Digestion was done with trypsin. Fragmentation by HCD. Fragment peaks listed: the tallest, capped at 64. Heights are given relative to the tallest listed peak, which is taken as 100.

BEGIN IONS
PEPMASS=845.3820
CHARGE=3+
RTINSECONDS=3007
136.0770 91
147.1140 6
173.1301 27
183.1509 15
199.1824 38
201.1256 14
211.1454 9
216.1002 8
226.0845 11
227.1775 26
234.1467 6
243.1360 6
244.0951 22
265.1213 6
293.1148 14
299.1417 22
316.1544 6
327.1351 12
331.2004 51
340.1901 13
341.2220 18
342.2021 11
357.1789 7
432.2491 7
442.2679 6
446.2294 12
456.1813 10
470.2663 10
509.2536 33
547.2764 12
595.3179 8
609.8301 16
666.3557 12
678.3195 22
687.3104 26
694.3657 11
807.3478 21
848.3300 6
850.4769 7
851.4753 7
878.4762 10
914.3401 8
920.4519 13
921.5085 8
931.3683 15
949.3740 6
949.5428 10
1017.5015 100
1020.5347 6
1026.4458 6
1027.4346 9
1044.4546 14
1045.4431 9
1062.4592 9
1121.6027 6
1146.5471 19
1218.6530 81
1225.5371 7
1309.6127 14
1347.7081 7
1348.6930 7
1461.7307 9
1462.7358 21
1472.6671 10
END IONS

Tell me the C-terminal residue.
K (lysine).

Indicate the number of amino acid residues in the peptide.
22 residues.

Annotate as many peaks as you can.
{"y1 +K": 147.11, "y2 +S": 234.15, "y3 +P": 331.20, "y4 +D": 446.23, "y5 +T": 547.28, "y6 +M": 678.32, "y7 +E": 807.35, "y8 +L": 920.45, "y9 +P": 1017.50, "y9(2+)": 509.25, "y10 +E": 1146.55, "y11 +Y": 1309.61, "y12 +Y": 1472.67, "b2 +SL": 201.13, "b3 +D": 316.15, "b8": 848.33, "b9 +T": 949.37, "b10 +I": 1062.46, "b11 +Y": 1225.54, "b9-H2O": 931.37, "b10-H2O": 1044.45, "b10-NH3": 1045.44, "a2": 173.13, "internal-PL-CO": 183.15, "internal-PL": 211.15, "internal-NE-CO": 216.10, "internal-NE-H2O": 226.08, "internal-LE": 243.14, "internal-NE": 244.10, "internal-YE-CO": 265.12, "internal-YE": 293.11, "internal-YY-CO": 299.14, "internal-YY": 327.14, "internal-EPL": 340.19, "internal-YYE": 456.18, "internal-PLEMTD": 687.31, "immonium Y": 136.08}

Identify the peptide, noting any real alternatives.
SLDDSSNETIYYEPLEMTDPSK - 0.99

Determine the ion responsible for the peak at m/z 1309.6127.
Assignment for m/z 1309.6127: y11, i.e. the last 11 residues (YEPLEMTDPSK), charge 1+.

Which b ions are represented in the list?
b2, b3, b8, b9, b10 and b11.

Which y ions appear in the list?
y1, y2, y3, y4, y5, y6, y7, y8, y9, y10, y11 and y12.